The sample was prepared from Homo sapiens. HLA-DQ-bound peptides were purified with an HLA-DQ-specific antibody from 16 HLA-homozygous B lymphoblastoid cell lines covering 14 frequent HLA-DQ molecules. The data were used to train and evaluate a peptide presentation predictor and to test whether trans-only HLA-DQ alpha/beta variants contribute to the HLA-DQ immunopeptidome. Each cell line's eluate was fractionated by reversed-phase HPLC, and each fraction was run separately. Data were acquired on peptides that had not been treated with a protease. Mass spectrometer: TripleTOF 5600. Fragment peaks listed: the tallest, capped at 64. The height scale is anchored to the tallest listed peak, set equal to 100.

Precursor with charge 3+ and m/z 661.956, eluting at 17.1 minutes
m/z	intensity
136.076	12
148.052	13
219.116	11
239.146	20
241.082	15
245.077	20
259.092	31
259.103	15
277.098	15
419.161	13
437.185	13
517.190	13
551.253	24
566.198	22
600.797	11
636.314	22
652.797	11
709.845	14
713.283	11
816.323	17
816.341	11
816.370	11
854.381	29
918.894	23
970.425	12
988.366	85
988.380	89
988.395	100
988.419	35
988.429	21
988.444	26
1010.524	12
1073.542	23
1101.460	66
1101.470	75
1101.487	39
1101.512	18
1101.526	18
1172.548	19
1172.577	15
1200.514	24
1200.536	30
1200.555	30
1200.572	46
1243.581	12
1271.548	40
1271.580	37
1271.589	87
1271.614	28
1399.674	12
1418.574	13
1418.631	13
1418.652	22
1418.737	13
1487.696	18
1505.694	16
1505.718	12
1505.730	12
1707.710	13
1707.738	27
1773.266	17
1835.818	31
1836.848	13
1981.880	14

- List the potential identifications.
  HYRDEDGDLVAFSSDEE
Reliability: 99%
Could also be: none found

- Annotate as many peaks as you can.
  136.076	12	imm Y
148.052	13	none
219.116	11	none
239.146	20	none
241.082	15	none
245.077	20	none
259.092	31	y(2)-H2O
259.103	15	none
277.098	15	y(2)
419.161	13	none
437.185	13	b(7)^2
517.190	13	none
551.253	24	b(9)^2
566.198	22	y(5)
600.797	11	none
636.314	22	b(11)^2
652.797	11	none
709.845	14	b(12)^2
713.283	11	y(6)
816.323	17	b(6)
816.341	11	none
816.370	11	none
854.381	29	b(15)^2
918.894	23	b(16)^2
970.425	12	none
988.366	85	none
988.380	89	b(8)
988.395	100	none
988.419	35	none
988.429	21	none
988.444	26	none
1010.524	12	none
1073.542	23	none
1101.460	66	b(9)
1101.470	75	none
1101.487	39	none
1101.512	18	none
1101.526	18	none
1172.548	19	a(10)
1172.577	15	none
1200.514	24	none
1200.536	30	b(10)
1200.555	30	none
1200.572	46	none
1243.581	12	a(11)
1271.548	40	none
1271.580	37	b(11)
1271.589	87	none
1271.614	28	none
1399.674	12	none
1418.574	13	none
1418.631	13	b(12)
1418.652	22	none
1418.737	13	none
1487.696	18	b(13)-H2O
1505.694	16	b(13)
1505.718	12	none
1505.730	12	none
1707.710	13	none
1707.738	27	b(15)
1773.266	17	none
1835.818	31	none
1836.848	13	b(16)
1981.880	14	none

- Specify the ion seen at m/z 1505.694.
  Ion b(13) is the peak at m/z 1505.694: the first 13 residues (HYRDEDGDLVAFS), charge 1+.

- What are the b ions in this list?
  b6, b7, b8, b9, b10, b11, b12, b13, b15 and b16.